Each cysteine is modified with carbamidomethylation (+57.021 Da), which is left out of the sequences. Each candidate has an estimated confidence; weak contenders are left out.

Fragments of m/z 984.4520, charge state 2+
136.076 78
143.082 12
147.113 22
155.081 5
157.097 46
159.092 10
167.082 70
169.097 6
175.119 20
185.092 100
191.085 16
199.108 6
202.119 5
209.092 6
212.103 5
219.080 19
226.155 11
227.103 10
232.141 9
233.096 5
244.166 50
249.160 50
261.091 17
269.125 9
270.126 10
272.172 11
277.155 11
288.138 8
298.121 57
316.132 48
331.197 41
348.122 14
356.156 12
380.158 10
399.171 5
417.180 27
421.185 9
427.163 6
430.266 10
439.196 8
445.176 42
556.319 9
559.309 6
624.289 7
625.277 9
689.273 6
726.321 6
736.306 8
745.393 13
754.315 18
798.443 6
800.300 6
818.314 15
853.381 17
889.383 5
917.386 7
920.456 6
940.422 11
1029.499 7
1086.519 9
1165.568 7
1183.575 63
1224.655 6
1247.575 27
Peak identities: 147.113 = y(1) +K; 244.166 = y(2) +P; 331.197 = y(3) +S; 430.266 = y(4) +V; 559.309 = y(5) +E; 745.393 = y(6) +W; 1247.575 = y(12); 624.289 = y(12) 2+; 277.155 = b(2) +YL; 226.155 = y(2)-H2O; 1029.499 = y(10)-CH4SO; 1086.519 = y(11)-CH4SO; 1183.575 = y(12)-CH4SO; 249.160 = a(2); 212.103 = int(PGG); 269.125 = int(PGGG); 298.121 = int(PSM-H2O); 316.132 = int(PSM); 348.122 = int(SME); 356.156 = int(PGGGS); 445.176 = int(PSME); 136.076 = Y immonium; 159.092 = W immonium
Call: YLPSMEPGGGSM[Oxidation]WEVSPK (highly likely)
Modified residues: oxidation on M12
Theoretical neutral mass: 1966.8805 Da
Mass error: +4.6 ppm
Backbone bonds with an ion: 8 of 17
Precursor neutral mass: 1966.889 Da

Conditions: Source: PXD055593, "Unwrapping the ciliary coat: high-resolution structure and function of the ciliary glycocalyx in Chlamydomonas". This one is from Chlamydomonas reinhardtii. Conditions of this sample: strain: M32; genotype: wild type; material: isolated cilia. The enzyme used for digestion was trypsin. For these measurements the instrument was Q Exactive HF and fragmentation was done by HCD.